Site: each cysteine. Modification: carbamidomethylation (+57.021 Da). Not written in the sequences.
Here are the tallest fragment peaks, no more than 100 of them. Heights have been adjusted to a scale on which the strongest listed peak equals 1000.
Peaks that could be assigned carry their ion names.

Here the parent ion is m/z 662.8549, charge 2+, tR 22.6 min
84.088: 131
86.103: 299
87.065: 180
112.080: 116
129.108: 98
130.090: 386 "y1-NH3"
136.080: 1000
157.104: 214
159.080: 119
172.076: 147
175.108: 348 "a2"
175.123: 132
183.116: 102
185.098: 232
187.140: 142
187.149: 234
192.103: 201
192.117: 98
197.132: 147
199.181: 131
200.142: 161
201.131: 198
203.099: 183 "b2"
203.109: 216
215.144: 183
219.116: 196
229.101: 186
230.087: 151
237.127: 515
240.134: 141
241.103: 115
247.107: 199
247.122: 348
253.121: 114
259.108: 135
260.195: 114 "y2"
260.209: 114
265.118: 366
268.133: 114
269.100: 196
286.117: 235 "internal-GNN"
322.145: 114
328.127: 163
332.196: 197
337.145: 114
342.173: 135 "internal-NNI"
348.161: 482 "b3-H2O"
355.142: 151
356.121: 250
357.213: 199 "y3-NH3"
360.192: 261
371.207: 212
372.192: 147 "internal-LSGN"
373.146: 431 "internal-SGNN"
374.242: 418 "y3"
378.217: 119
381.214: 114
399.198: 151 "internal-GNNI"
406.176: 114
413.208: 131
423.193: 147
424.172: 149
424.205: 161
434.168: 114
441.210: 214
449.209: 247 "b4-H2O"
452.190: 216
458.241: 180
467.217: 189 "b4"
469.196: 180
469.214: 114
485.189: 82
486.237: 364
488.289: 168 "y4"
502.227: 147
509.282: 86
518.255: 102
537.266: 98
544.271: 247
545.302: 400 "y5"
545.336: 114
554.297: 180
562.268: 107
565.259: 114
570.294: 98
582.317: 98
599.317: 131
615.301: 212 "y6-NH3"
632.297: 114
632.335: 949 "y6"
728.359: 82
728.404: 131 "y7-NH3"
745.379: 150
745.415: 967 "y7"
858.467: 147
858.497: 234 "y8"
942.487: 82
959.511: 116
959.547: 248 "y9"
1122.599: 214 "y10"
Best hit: TTYTLLSGNNIK - 0.99
Mods: none
Bond coverage: 9 of 11
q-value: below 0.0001
Residues whose order the peaks leave open: I11-K12

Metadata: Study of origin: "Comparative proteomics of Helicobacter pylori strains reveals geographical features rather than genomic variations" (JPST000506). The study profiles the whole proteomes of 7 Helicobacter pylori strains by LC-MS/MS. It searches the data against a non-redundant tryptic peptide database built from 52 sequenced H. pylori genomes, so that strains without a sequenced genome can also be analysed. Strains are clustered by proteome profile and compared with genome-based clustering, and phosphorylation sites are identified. Conditions of this sample: organism: Helicobacter pylori. The enzyme used for digestion was trypsin.